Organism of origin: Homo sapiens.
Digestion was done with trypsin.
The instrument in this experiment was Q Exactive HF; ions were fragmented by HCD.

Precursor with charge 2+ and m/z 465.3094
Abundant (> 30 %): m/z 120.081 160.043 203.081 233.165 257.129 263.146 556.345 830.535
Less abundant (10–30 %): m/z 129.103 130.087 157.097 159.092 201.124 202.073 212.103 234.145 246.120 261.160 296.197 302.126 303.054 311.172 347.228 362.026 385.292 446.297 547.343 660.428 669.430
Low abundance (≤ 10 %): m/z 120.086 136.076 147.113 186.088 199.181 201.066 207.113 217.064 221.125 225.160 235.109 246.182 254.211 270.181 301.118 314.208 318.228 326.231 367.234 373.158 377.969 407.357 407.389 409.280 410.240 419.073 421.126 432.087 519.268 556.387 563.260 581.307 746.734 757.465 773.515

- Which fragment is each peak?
  830.54 -> y_8, 660.43 -> y_6, 129.10 -> a_2, 234.15 -> y_2, 547.34 -> y_5, 347.23 -> y_3, 157.10 -> b_2, 296.20 -> internal LTV-H2O, 130.09 -> y_1-NH3, 446.30 -> y_4, 147.11 -> y_1, 773.52 -> y_7, 270.18 -> b_3, 314.21 -> internal LTV

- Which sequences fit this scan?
  VGLLTVISK
Confidence: 90%